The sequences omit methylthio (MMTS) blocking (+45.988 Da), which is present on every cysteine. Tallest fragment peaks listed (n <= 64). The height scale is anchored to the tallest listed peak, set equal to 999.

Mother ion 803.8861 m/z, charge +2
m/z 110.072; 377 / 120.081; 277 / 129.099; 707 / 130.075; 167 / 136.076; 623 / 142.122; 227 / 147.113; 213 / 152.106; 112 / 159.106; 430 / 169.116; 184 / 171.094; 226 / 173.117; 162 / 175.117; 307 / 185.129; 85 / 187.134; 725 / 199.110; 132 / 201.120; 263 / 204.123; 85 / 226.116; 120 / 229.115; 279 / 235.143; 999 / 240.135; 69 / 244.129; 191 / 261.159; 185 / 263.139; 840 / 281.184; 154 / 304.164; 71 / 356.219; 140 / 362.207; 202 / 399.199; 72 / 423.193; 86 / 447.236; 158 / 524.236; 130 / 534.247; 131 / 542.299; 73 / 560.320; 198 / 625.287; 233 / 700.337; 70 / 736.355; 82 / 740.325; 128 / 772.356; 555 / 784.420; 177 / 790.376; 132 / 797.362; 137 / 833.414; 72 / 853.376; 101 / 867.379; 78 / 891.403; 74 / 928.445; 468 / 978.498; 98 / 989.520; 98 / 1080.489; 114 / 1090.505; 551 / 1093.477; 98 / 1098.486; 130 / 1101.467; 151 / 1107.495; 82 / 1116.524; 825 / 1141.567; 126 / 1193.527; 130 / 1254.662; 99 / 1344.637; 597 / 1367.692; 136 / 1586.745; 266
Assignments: 147.113 = y1 +K, 423.193 = y3 +M[+15.9949]E, 524.236 = y4 +T, 625.287 = y5 +T, 772.356 = y6 +F, 928.445 = y8 +GV, 1116.524 = y10 +ST, 1344.637 = y12 +VE, 263.139 = b2 +YV, 362.207 = b3 +V, 736.355 = b7, 235.143 = a2, 304.164 = int(GVF), 120.081 = imm. F, 136.076 = imm. Y
Best hit: YVVESTGVFTTM[+15.9949]EK
Estimated probability: 0.99
Alternative assignments: none
Modifications: oxidation on M12 | Elemental formula: C71H111N15O25S | Calculated mass: 1605.7596 Da | Precursor mass error: -1.2 ppm | Share of listed intensity explained: 41% | Bonds covered: 10 of 13 | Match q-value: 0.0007 | Cleavage: one end was not made by the enzyme | Residues whose order the peaks leave open: Y1-V2, S5-T6, M12-E13

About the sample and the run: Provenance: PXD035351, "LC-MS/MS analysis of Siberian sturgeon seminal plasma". Origin (species): Acipenser baerii. Proteomic characterisation of seminal plasma from mature male Siberian sturgeon after hormone-induced spermiation, combining gel-free LC-MS/MS with 2DE and blue native/SDS-PAGE. There are no experimental groups; six males were sampled and each sample was acquired over several MS1 scan ranges. Sample details: material: seminal plasma; treatment: LH-RH injection. The protease used was trypsin. Instrument | Orbitrap Exploris 480.